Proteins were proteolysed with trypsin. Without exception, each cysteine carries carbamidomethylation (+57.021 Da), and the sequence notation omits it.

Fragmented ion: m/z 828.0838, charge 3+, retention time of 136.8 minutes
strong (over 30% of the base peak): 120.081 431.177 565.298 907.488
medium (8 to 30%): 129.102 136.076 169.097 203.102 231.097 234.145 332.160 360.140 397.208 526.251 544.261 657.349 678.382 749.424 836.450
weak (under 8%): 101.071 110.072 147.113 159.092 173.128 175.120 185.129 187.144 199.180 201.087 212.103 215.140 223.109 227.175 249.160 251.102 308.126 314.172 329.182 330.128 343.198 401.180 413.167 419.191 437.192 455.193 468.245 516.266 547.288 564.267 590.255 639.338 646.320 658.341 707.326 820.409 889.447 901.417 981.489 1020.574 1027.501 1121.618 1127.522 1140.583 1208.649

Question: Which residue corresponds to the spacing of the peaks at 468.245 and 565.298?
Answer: The step is 97.053; proline (P) has residue mass 97.053 and matches it.

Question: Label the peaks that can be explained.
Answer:
| m/z | ion |
|---|---|
| 147.113 | y1 |
| 234.145 | y2 |
| 397.208 | y3 |
| 468.245 | y4 |
| 565.298 | y5 |
| 678.382 | y6 |
| 749.424 | y7 |
| 836.450 | y8 |
| 907.488 | y9 |
| 1020.574 | y10 |
| 1121.618 | y11 |
| 1208.649 | y12 |
| 231.097 | b2 |
| 360.140 | b3 |
| 431.177 | b4 |
| 544.261 | b5 |
| 657.349 | b6 |
| 820.409 | b7 |
| 1127.522 | b10 |
| 129.102 | y1-H2O |
| 547.288 | y5-H2O |
| 413.167 | b4-H2O |
| 526.251 | b5-H2O |
| 639.338 | b6-H2O |
| 203.102 | a2 |
| 516.266 | a5 |
| 169.097 | PA internal |
| 185.129 | AI internal |
| 187.144 | TI-CO internal |
| 199.180 | II-CO internal |
| 201.087 | EA internal |
| 215.140 | TI internal |
| 223.109 | YS-CO internal |
| 227.175 | II internal |
| 251.102 | YS internal |
| 308.126 | SYG internal |
| 314.172 | EAI internal |
| 330.128 | EEA internal |
| 332.160 | PAY internal |
| 343.198 | IASA internal |
| 419.191 | PAYS internal |
| 455.193 | SYGF internal |
| 120.081 | immonium F |
| 136.076 | immonium Y |

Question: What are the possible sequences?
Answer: TEEAIIYSYGFSTIASAIPAYSK (99%)